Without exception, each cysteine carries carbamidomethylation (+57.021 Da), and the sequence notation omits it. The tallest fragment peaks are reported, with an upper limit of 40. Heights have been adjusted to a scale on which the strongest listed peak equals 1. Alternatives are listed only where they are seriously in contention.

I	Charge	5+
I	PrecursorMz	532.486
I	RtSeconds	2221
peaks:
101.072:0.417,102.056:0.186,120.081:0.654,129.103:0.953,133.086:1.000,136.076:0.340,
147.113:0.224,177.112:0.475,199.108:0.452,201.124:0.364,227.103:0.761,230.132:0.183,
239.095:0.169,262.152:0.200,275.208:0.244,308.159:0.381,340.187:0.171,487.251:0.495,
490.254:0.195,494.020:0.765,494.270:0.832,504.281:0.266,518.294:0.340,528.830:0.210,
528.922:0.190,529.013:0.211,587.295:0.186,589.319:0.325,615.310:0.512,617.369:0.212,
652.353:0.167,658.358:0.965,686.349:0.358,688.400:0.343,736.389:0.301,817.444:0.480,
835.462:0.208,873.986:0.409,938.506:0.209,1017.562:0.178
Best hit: DKGSVQAPEISSNSIKDTLAVNEKK
Probability: 0.99
Close rivals: none
Monoisotopic mass: 2657.3872 Da; Bond coverage: 12 of 24; Protein: Histone-lysine N-methyltransferase SETD2 (SETD2, Q9BYW2); Organism: Homo sapiens; Measured neutral mass: 2657.394 Da
Labelled peaks: {"101.072": "imm Q", "102.056": "imm E", "129.103": "y1-H2O", "147.113": "y1", "227.103": "b2-NH3", "275.208": "y2", "308.159": "b6²⁺", "340.187": "internal-PEI", "487.251": "b5", "518.294": "y4", "615.310": "b6", "617.369": "y5", "658.358": "y18³⁺", "686.349": "b7", "688.400": "y6", "817.444": "y15²⁺", "873.986": "y16²⁺", "938.506": "y17²⁺", "1017.562": "y9"}

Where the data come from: Sample: Homo sapiens. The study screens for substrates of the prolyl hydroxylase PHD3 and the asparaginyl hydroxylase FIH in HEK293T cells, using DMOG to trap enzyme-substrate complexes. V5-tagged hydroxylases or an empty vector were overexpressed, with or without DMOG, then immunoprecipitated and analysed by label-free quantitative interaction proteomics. Enzymatic digestion was performed using trypsin. The fragments were produced by HCD.